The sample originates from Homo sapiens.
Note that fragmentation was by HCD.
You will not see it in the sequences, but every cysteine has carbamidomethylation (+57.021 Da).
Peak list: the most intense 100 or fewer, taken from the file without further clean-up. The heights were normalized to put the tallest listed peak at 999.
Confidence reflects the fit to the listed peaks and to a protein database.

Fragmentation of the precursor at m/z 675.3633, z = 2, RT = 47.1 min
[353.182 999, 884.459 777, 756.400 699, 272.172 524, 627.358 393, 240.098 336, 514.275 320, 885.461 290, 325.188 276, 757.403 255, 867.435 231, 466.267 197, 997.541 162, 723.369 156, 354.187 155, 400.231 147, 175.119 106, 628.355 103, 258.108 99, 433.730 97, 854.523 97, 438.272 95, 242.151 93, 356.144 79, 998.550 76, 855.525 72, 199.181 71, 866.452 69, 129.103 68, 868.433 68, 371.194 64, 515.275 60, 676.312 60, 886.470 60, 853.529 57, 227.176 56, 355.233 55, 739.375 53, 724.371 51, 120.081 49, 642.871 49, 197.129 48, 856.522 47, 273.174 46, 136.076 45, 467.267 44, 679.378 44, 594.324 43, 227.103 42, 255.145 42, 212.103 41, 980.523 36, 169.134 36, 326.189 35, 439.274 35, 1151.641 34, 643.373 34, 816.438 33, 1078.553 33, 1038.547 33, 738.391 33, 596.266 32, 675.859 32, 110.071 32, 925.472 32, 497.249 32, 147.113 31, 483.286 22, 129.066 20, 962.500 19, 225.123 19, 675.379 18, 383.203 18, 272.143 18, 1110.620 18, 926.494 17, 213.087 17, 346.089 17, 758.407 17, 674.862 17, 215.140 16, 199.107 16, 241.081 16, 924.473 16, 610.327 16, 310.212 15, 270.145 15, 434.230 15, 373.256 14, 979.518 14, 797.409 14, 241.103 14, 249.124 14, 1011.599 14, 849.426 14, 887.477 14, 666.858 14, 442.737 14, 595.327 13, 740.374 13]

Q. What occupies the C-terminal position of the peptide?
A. Arginine, written R.

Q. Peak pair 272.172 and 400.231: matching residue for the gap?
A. The distance between the peaks is 128.059, which fits the residue mass of glutamine (Q), 128.059.

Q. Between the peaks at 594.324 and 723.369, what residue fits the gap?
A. The residue mass of glutamate (E) is 129.043, which matches the gap of 129.045.

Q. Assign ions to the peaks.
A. y1 at 175.12, y2 at 272.17, y3 at 400.23, y4 at 514.28, y5 at 627.36, y6 at 756.40, y7 at 884.46, y7^2 at 442.74, y8 at 997.54, y9 at 1110.62, b2 at 240.10, b3 at 353.18, b4 at 466.27, b5 at 594.32, b6 at 723.37, b9 at 1078.55, y2-NH3 at 255.15, y3-NH3 at 383.20, y4-NH3 at 497.25, y5-NH3 at 610.33, y6-H2O at 738.39, y6-NH3 at 739.38, y7-H2O at 866.45, y7-NH3 at 867.44, y7-H2O^2 at 433.73, y8-NH3 at 980.52, a2 at 212.10, a3 at 325.19, a4 at 438.27, internal-LL-CO at 199.18, internal-LL at 227.18, internal-QL at 242.15, internal-QE at 258.11, internal-QLL at 355.23, internal-LQE at 371.19, b2 13C at 241.10, y2 13C at 273.17, a3 13C at 326.19, b3 13C at 354.19, y7-H2O^2 13C at 434.23, a4 13C at 439.27, b4 13C at 467.27, y4 13C at 515.28, b5 13C at 595.33, b6 13C at 724.37, y6-NH3 13C at 740.37, y6 13C at 757.40, y6 13C2 at 758.41, y7-NH3 13C at 868.43, y7 13C at 885.46, y7 13C2 at 886.47, y7 13C3 at 887.48, y8 13C at 998.55

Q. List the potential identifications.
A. [Gln->pyro-Glu]-QQLLQELNQPR
Confidence in the match: almost certain
Next best: none

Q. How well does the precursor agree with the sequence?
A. The theoretical value, m/z 675.3622, yields a relative error of +1.6 ppm.

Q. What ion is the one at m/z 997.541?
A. The peak at m/z 997.541 is assigned to y8, which represents the last 8 residues (LQELNQPR), charge 1+.